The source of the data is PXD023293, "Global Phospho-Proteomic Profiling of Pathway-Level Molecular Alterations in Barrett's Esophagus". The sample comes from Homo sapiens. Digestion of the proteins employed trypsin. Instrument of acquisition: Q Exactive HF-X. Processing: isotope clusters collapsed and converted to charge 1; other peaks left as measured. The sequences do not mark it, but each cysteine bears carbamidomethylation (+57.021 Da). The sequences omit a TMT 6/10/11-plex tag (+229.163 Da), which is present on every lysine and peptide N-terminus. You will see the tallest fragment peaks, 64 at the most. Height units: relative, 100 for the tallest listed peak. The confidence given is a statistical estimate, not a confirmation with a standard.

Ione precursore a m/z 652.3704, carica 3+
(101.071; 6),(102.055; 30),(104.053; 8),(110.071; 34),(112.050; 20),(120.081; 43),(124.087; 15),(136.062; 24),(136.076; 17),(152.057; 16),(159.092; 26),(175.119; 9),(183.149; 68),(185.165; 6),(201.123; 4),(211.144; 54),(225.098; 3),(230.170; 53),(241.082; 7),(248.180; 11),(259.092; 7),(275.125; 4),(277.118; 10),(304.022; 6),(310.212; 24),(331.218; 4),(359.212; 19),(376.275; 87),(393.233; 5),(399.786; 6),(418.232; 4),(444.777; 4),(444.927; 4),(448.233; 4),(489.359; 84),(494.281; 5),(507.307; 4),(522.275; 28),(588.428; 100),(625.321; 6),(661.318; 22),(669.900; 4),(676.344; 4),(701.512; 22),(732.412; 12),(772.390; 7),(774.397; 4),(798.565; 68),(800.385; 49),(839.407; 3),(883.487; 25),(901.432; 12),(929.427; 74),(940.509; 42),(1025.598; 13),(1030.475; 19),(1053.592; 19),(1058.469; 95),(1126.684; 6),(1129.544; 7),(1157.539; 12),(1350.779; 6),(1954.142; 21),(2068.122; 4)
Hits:
1) EYMFEEVPIVIK (0.99)
Precursor mass error: +0.1 ppm; Bond coverage: 10 of 11; Protein: Eukaryotic translation initiation factor 3 subunit H (EIF3H, O15372); Position in protein: 195-206; Organism: Homo sapiens; Neutral mass: 1954.089 Da; Order taken from the database: M3-F4
Fragment matches:
102.055,imm(E)
104.053,imm(M)
120.081,imm(F)
136.076,imm(Y)
183.149,internal PI-CO
211.144,internal PI
230.170,cleaved tag
241.082,internal EE-H2O
259.092,internal EE
277.118,internal FE
310.212,internal VPI
331.218,a1
359.212,b1
376.275,y1
399.786,y5 2+
489.359,y2
494.281,a2
522.275,b2
588.428,y3
625.321,a3
701.512,y4
772.390,a4
798.565,y5
800.385,b4
901.432,a5
929.427,b5
1030.475,a6
1058.469,b6
1129.544,a7
1157.539,b7